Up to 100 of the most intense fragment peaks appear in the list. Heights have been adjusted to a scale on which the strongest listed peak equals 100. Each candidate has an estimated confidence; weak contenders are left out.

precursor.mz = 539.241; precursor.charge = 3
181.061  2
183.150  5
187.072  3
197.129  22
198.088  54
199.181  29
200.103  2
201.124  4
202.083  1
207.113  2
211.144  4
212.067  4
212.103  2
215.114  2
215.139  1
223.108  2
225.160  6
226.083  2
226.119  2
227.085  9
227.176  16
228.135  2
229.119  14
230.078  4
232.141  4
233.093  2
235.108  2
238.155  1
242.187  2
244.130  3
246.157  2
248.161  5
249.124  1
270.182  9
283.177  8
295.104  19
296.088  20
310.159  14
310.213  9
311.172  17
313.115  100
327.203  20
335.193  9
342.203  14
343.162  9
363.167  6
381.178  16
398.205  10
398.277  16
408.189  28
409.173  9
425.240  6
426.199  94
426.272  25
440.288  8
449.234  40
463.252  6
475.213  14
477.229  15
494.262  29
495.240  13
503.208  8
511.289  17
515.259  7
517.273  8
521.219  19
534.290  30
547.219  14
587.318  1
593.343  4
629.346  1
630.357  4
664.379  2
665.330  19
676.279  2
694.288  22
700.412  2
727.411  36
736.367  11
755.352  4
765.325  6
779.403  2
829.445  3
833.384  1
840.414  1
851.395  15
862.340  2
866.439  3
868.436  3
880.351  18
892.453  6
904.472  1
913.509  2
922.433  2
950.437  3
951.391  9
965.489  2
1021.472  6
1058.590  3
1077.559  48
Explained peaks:
mz,ion
248.161,y2 +TK
335.193,y3 +S
463.252,y4 +Q
534.290,y5 +A
665.330,y6 +M
736.367,y7 +A
851.395,y8 +D
426.199,y8²⁺
922.433,y9 +A
244.130,b2 +KD
547.219,b5 +GMD
694.288,b6 +F
765.325,b7 +A
880.351,b8 +D
951.391,b9 +A
833.384,y8-H2O
226.119,b2-H2O
676.279,b6-H2O
862.340,b8-H2O
Leading candidate: KDGMDFADAMAQSTK (99%)
Mods: none; Explained intensity: 24%; Taxon: Saccharomyces cerevisiae; Neutral mass: 1614.701 Da; Residues the ladder does not order: K1-D2, G3-D5, T14-K15

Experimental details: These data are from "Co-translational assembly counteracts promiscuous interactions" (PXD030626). Origin (species): Saccharomyces cerevisiae. Recorded for this sample: material: affinity pull-down eluate. Proteins were digested with trypsin. The instrument in this experiment was Orbitrap Fusion Lumos. Peaks come from MaxQuant's processed lists, in which most multiply charged fragments are given as 1+.